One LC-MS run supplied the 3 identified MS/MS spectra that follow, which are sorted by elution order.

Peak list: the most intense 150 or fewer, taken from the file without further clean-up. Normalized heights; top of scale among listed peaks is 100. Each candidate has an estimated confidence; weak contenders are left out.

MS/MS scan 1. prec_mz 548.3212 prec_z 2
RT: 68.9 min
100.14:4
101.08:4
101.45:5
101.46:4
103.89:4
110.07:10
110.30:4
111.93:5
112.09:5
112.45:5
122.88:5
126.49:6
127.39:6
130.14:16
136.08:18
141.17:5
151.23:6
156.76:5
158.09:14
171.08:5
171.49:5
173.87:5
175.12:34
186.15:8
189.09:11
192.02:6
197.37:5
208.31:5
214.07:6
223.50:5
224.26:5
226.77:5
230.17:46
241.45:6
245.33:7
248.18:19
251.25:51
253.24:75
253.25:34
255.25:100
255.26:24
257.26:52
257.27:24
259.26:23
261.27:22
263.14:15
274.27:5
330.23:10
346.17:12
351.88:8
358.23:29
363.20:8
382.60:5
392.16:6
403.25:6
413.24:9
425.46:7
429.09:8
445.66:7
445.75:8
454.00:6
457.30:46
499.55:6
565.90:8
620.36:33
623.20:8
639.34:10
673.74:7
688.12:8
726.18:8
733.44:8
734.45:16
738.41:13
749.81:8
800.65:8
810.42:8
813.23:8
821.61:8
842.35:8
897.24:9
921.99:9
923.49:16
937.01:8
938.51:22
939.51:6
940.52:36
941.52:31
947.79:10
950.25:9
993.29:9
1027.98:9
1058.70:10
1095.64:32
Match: [+229.1629]-QVYLSTR, strong
Matched intensity: 26% | Residues whose order the peaks leave open: S5-T6
Assigned peaks:
y1	175.12
y3	363.20
y5	639.34
y6	738.41
b1	358.23
b2	457.30
b3	620.36
b4	733.44
y1-NH3	158.09
y3-NH3	346.17
a1	330.23
p	1095.64
imm(R-NH3)	112.09
imm(Y)	136.08
intact tag	230.17
reporter ion	130.14

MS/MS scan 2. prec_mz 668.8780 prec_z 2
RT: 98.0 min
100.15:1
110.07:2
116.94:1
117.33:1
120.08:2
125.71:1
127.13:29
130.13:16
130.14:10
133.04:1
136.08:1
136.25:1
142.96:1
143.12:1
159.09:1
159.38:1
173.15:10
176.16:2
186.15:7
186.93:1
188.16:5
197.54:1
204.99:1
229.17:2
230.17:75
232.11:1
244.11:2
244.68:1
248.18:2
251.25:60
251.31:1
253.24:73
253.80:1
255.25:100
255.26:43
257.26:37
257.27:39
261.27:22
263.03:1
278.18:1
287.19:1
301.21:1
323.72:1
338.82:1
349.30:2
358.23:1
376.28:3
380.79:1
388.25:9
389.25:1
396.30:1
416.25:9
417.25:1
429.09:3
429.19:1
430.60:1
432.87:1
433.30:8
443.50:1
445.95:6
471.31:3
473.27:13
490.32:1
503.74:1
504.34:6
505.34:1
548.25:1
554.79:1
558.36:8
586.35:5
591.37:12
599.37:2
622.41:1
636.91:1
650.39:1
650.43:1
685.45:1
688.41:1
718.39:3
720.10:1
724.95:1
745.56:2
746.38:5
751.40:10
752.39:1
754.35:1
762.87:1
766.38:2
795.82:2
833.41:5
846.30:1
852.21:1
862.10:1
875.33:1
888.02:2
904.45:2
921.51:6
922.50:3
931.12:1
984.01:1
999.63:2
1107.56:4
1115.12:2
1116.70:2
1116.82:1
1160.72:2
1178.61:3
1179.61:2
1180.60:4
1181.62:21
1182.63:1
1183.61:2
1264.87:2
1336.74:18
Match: [+229.1629]-WGIC[+57.0215]SAGK[+229.1629], strong
Matched intensity: 32% | Residues whose order the peaks leave open: none
Assigned peaks:
y1	376.28
y2	433.30
y3	504.34
y4	591.37
y5	751.40
y7	921.51
b1	416.25
b2	473.27
b3	586.35
b4	746.38
b5	833.41
b6	904.45
a1	388.25
a3	558.36
a4	718.39
p	1336.74
imm(C(cam))	133.04
imm(W)	159.09
intact tag	230.17
reporter ion	127.13
reporter ion	130.13
reporter ion	130.14
a1 M+1	389.25
b1 M+1	417.25
y3 M+1	505.34

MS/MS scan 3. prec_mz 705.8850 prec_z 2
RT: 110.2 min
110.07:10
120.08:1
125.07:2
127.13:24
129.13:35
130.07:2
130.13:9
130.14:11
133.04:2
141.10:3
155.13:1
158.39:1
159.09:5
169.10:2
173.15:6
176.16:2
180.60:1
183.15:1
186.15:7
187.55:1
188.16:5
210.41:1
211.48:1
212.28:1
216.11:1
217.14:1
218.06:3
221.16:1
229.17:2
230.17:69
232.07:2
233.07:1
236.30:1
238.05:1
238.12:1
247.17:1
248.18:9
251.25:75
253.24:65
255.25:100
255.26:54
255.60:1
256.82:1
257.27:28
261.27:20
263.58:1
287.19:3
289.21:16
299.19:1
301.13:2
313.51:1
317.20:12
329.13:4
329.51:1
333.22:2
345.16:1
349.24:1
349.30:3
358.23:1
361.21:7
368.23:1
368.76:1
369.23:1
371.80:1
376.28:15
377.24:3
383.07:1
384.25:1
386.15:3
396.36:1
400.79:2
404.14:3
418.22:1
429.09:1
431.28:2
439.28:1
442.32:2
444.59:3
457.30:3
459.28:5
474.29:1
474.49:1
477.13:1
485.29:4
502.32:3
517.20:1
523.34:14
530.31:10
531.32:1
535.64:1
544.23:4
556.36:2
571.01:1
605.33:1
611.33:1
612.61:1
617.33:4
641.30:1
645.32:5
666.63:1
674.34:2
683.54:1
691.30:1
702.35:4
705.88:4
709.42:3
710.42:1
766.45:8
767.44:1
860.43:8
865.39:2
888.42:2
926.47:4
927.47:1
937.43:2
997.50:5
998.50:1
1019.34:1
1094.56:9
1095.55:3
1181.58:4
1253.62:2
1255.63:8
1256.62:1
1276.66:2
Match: [+229.1629]-SPAC[+57.0215]GWFK[+229.1629], very strong
Matched intensity: 35% | Residues whose order the peaks leave open: none
Assigned peaks:
y1	376.28
y2	523.34
y3	709.42
y4	766.45
y5	926.47
y6	997.50
y7	1094.56
b1	317.20
b3	485.29
b4	645.32
b5	702.35
b6	888.42
a1	289.21
a3	457.30
a4	617.33
a5	674.34
a6	860.43
p++	705.88
imm(F)	120.08
imm(C(cam))	133.04
imm(W)	159.09
intact tag	230.17
reporter ion	127.13
reporter ion	129.13
reporter ion	130.13
reporter ion	130.14
y3 M+1	710.42
y4 M+1	767.44
y5 M+1	927.47
y6 M+1	998.50

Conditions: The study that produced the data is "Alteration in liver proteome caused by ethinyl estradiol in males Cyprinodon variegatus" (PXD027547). The sample material stems from Cyprinodon variegatus. Experimental condition: run type: fraction series; material: liver; sex: male; TMT mix: 5 ethinyl estradiol 100 ng/L pools and 5 solvent control (DMSO) pools; time: 7 days exposure. The protease used was trypsin. Instrument = LTQ Orbitrap Elite.